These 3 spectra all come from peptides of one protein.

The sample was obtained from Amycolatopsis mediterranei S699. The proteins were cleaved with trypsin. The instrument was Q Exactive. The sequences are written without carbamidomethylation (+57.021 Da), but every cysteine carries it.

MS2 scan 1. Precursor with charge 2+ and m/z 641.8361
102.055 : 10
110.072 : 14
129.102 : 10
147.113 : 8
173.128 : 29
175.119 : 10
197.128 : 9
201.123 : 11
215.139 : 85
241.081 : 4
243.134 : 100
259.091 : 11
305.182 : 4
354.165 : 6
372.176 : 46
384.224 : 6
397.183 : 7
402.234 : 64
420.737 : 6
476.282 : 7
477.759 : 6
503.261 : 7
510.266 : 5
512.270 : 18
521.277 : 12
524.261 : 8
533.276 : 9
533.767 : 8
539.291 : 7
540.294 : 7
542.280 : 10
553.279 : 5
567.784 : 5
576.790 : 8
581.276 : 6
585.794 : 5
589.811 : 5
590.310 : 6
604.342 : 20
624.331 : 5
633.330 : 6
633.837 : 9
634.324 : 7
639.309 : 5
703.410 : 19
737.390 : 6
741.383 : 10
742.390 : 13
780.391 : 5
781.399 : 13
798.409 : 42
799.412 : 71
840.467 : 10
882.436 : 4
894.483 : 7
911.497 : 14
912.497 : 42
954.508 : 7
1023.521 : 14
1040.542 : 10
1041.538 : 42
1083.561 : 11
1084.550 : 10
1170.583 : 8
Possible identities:
* LEELGTTHPGTK [0.99]
Identified fragments:
147.113: y(1)+
305.182: y(3)+
402.234: y(4)+
539.291: y(5)+
741.383: y(7)+
798.409: y(8)+
911.497: y(9)+
1040.542: y(10)+
243.134: b(2)+
372.176: b(3)+
542.280: b(5)+
129.102: y(1)-H2O+
384.224: y(4)-H2O+
521.277: y(5)-H2O+
780.391: y(8)-H2O+
354.165: b(3)-H2O+
215.139: a(2)+
241.081: int(EE-H2O)
259.091: int(EE)
397.183: int(GTTH)
102.055: imm(E)
110.072: imm(H)

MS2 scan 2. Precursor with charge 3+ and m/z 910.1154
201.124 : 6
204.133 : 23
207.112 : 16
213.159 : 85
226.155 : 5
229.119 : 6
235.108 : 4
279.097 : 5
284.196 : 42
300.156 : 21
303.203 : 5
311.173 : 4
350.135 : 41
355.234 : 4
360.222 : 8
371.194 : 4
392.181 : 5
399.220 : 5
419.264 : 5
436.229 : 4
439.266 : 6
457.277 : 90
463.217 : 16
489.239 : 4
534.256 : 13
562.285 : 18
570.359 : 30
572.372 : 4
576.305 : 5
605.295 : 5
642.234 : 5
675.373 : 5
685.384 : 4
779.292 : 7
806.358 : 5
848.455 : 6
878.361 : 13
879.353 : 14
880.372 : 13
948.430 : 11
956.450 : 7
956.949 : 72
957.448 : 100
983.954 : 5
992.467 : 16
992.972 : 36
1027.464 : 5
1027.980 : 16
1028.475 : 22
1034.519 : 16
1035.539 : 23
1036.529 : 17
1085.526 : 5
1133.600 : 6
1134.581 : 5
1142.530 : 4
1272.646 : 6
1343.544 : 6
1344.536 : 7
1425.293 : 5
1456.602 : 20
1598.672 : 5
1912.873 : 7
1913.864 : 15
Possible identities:
* LVAYDIAAPGDENEHVWYDLPGVGK [0.99]
Identified fragments:
204.133: y(2)+
303.203: y(3)+
360.222: y(4)+
457.277: y(5)+
570.359: y(6)+
685.384: y(7)+
848.455: y(8)+
1034.519: y(9)+
1133.600: y(10)+
956.450: y(17)++
213.159: b(2)+
284.196: b(3)+
562.285: b(5)+
675.373: b(6)+
300.156: int(DIA)
311.173: int(PGVG)
350.135: int(AYD)
371.194: int(DIAA)
392.181: int(YDI)
463.217: int(AYDI)
642.234: int(PGDENE)

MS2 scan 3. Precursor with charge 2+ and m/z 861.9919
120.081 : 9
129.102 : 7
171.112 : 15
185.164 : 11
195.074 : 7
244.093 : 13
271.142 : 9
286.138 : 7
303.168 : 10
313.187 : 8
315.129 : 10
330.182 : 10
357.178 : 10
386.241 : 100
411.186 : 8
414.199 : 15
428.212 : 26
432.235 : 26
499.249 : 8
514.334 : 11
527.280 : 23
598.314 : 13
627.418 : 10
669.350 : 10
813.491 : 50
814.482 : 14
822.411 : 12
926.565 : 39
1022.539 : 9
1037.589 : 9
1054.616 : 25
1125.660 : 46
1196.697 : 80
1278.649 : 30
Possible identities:
* VADQLAAQLGELKPAAK [0.99]
Identified fragments:
386.241: y(4)+
514.334: y(5)+
627.418: y(6)+
813.491: y(8)+
926.565: y(9)+
1054.616: y(10)+
1125.660: y(11)+
1196.697: y(12)+
171.112: b(2)+
286.138: b(3)+
414.199: b(4)+
527.280: b(5)+
598.314: b(6)+
669.350: b(7)+
129.102: y(1)-H2O+
1037.589: y(10)-NH3+
244.093: int(DQ)
271.142: int(AAQ)
313.187: int(QLA)
315.129: int(ADQ)
357.178: int(DQL)
428.212: int(ADQL)

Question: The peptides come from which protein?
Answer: Metal ABC transporter periplasmic protein (RAM_44635, A0A9R0UDR5).

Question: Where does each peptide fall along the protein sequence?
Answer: LVAYDIAAPGDENEHVWYDLPGVGK (121-145), VADQLAAQLGELKPAAK (146-162), LEELGTTHPGTK (183-194).

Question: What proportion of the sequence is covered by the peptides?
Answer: They cover 18% of the protein, 54 of its 304 residues.